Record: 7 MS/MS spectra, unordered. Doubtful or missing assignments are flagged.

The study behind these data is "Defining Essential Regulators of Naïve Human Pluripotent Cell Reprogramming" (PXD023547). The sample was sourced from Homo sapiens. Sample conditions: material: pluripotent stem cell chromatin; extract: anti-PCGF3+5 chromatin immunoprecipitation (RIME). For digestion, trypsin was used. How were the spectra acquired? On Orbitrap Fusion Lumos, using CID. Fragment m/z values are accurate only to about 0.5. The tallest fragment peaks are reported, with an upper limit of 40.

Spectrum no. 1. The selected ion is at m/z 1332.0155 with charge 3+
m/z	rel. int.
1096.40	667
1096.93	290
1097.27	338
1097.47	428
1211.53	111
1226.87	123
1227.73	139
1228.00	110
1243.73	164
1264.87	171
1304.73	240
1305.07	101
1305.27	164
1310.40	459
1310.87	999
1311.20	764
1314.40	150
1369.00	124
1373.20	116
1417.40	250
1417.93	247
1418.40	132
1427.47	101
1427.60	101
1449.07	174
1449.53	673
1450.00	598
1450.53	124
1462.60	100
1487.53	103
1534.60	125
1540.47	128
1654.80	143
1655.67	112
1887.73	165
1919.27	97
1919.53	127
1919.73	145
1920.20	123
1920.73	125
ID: [TMTpro]-EQQNAFYEILNM[Oxidation]PNLNEEQRN[Deamidated]GFIQSLK[TMTpro] via the M+1 peak [low, 50%]
Observed mass: 3993.025 Da (M+1 peak)
Annotation:
- 1096.93: y16++
- 1211.53: y8+
- 1226.87: y18++
- 1314.40: b8+
- 1427.60: b9+
- 1449.53: b21++
- 1540.47: b10+
- 1654.80: b11+
- 1655.67: b11+ 13C

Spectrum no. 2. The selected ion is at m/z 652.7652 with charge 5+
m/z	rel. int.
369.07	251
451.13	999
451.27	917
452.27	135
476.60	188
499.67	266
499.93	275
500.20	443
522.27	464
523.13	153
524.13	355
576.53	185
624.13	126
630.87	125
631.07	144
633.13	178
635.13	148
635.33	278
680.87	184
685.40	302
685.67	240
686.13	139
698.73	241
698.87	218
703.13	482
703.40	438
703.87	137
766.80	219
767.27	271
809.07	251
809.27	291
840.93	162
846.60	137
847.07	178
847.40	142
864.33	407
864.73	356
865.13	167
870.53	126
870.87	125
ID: [TMTpro]-N[Deamidated]GFIQSLK[TMTpro]DDPSQSANLLAEAK[TMTpro] [low, 50%]
Observed mass: 3258.790 Da
Annotation:
- 451.13: y1+
- 522.27: y2+
- 523.13: y2+ 13C
- 624.13: b3+
- 766.80: y12++
- 847.40: b5-H2O+
- 864.33: b10++

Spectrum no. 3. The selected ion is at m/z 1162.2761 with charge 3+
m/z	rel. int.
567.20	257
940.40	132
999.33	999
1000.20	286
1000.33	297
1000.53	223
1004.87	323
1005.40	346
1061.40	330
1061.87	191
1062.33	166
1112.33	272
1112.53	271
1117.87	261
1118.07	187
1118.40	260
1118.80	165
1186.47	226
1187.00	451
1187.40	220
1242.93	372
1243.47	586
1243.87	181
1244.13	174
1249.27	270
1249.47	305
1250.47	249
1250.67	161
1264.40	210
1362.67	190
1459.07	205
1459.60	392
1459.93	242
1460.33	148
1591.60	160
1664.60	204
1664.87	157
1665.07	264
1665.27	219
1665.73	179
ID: [TMTpro]-FN[Deamidated]K[TMTpro]EQQNAFYEILHLPNLNEEQR via the M+1 peak [low, 55%]; [TMTpro]-FNK[TMTpro]EQ[Deamidated]QNAFYEILHLPNLNEEQR via the M+1 peak [very low, 25%]
Observed mass: 3483.806 Da (M+1 peak)
Annotation under the best match:
- 567.20: b2+
- 940.40: b10++
- 999.33: y8+
- 1000.20: y8+ 13C
- 1005.40: b11++
- 1061.87: b12++
- 1112.33: y9+
- 1117.87: b13++
- 1187.00: b14++
- 1242.93: y20++ or b15++
- 1249.47: y10+
- 1250.47: y10+ 13C
- 1362.67: y11+
- 1459.60: y21++
- 1591.60: b21++

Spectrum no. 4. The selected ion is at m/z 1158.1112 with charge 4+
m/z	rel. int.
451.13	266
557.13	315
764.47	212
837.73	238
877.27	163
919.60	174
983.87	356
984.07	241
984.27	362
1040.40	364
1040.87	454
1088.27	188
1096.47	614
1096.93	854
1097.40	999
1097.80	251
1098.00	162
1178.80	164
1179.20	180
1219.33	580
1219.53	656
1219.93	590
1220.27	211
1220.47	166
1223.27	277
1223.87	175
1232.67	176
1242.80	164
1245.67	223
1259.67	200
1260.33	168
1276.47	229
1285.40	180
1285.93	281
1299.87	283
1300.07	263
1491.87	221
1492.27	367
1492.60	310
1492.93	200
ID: [TMTpro]-FNK[TMTpro]DQQSAFYEILNMPNLNEEQRN[Deamidated]GFIQSLK[TMTpro] [low, 50%]; [TMTpro]-FNK[TMTpro]DQQSAFYEILNMPNLNEEQRNGFIQ[Deamidated]SLK[TMTpro] [very low, 15%]; [TMTpro]-FNK[TMTpro]DQQSAFYEILNMPNLN[Deamidated]EEQRNGFIQSLK[TMTpro] [very low, 5%]
The fragments leave the site open.
Observed mass: 4628.416 Da
Annotation under the best match:
- 451.13: y1+
- 557.13: b4++
- 764.47: b8++
- 837.73: b9++
- 877.27: y12++
- 919.60: b10++
- 984.27: b11++
- 1040.87: b12++
- 1096.47: y7+ or y16++
- 1097.40: b13++
- 1178.80: b24+++
- 1219.93: b15++

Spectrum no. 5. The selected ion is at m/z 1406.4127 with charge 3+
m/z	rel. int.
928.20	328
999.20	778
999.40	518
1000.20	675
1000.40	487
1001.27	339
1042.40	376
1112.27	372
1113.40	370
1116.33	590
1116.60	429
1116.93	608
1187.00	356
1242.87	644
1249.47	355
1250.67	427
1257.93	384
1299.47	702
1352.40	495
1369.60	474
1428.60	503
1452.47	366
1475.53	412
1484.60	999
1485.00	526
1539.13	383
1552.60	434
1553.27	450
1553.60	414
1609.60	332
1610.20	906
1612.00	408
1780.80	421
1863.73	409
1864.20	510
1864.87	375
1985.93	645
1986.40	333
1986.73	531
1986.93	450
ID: [TMTpro]-ADNK[TMTpro]FN[Deamidated]K[TMTpro]EQQNAFYEILHLPNLNEEQR via the M+1 peak [very low, 15%]; [TMTpro]-ADNK[TMTpro]FN[Deamidated]K[TMTpro]EQQN[Deamidated]AFYEILHLPNLNEEQR [very low, 15%]; [TMTpro]-ADN[Deamidated]K[TMTpro]FNK[TMTpro]EQQN[Deamidated]AFYEILHLPNLNEEQR [very low, 5%]; [TMTpro]-ADNK[TMTpro]FNK[TMTpro]EQ[Deamidated]QN[Deamidated]AFYEILHLPNLNEEQR [very low, 5%]
Observed mass: 4216.216 Da (M+1 peak)
Annotation under the best match:
- 999.20: y8+
- 1112.27: y9+
- 1242.87: y20++
- 1249.47: y10+
- 1299.47: b6+
- 1475.53: y12+
- 1484.60: b17++
- 1553.27: b18++
- 1609.60: b19++
- 1863.73: y25++
- 1985.93: y16+

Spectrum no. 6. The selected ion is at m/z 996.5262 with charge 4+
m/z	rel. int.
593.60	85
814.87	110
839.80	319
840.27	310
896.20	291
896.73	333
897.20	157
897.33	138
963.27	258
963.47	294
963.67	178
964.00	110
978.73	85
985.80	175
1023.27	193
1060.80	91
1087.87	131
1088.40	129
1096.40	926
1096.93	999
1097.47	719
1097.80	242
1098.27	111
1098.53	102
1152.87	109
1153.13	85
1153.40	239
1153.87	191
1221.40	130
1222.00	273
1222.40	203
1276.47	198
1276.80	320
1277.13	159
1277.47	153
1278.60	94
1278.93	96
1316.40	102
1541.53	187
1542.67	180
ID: [TMTpro]-EQQN[Deamidated]AFYEILHLPNLNEEQRN[Deamidated]GFIQSLK[TMTpro] [very low, 25%]; [TMTpro]-EQ[Deamidated]QNAFYEILHLPNLNEEQRN[Deamidated]GFIQSLK[TMTpro] [very low, 15%]; [TMTpro]-EQQ[Deamidated]NAFYEILHLPNLNEEQRN[Deamidated]GFIQSLK[TMTpro] [very low, 10%]
The fragments leave the site open.
Observed mass: 3982.076 Da
Annotation under the best match:
- 814.87: y18+++
- 839.80: b11++
- 896.73: b12++
- 963.27: b21+++
- 1023.27: b6+
- 1096.93: y16++
- 1153.40: y17++
- 1222.00: y18++
- 1541.53: b10+
- 1542.67: b10+ 13C

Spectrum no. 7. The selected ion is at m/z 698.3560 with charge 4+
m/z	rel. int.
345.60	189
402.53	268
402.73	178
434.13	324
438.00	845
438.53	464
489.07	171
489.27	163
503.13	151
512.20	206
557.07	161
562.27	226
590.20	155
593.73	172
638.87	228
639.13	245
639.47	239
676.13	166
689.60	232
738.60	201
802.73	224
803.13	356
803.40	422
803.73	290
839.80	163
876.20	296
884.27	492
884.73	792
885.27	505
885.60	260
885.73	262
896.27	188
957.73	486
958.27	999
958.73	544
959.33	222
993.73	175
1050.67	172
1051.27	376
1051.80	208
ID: [TMTpro]-EQQN[Deamidated]AFYEILHLPNLNEEQR [low, 40%]; [TMTpro]-EQQNAFYEILHLPNLNEEQ[Deamidated]R [very low, 20%]; [TMTpro]-EQQNAFYEILHLPNLN[Deamidated]EEQR [very low, 15%]; [TMTpro]-EQQ[Deamidated]NAFYEILHLPNLNEEQR [very low, 10%]
The fragments leave the site open.
Observed mass: 2789.395 Da
Annotation under the best match:
- 434.13: b1+
- 562.27: b2+
- 590.20: y14+++
- 639.13: y15+++
- 738.60: y12++
- 803.40: y13++
- 839.80: b11++
- 876.20: b5+
- 884.73: y14++
- 896.27: b12++
- 958.27: y15++
- 1051.27: y17++